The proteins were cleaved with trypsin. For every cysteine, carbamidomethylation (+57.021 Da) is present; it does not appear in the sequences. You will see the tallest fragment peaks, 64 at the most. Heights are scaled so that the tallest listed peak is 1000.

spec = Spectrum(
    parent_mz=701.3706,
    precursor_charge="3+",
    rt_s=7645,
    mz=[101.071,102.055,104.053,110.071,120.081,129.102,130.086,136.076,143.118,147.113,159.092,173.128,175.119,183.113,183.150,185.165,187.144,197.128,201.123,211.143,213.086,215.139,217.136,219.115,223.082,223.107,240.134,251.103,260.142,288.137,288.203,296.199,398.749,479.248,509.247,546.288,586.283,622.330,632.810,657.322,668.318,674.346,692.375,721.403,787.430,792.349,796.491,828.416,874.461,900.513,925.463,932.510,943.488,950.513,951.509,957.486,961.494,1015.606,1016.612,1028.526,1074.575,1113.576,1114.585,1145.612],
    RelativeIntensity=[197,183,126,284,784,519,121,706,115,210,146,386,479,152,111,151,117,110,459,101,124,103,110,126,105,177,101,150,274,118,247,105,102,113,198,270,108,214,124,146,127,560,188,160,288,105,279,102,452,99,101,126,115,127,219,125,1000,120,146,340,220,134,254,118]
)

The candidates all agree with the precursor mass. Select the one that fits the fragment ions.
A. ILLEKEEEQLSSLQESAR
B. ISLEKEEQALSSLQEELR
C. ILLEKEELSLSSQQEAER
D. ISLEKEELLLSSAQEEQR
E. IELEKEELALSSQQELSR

Answer: B
Match counts for b and y ions: 1 for A, 13 for B, 1 for C, 3 for D and 1 for E.

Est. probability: 0.99
Matched peaks: 101.071 Q immonium, 102.055 E immonium, 173.128 a2, 175.119 y1, 183.113 b2-H2O, 201.123 b2, 288.203 y2, 296.199 b3-H2O, 479.248 b8²⁺, 546.288 y4, 657.322 y5-NH3, 674.346 y5, 787.430 y6, 874.461 y7, 943.488 y8-H2O, 957.486 b8, 961.494 y8, 1028.526 b9, 1074.575 y9, 1145.612 y10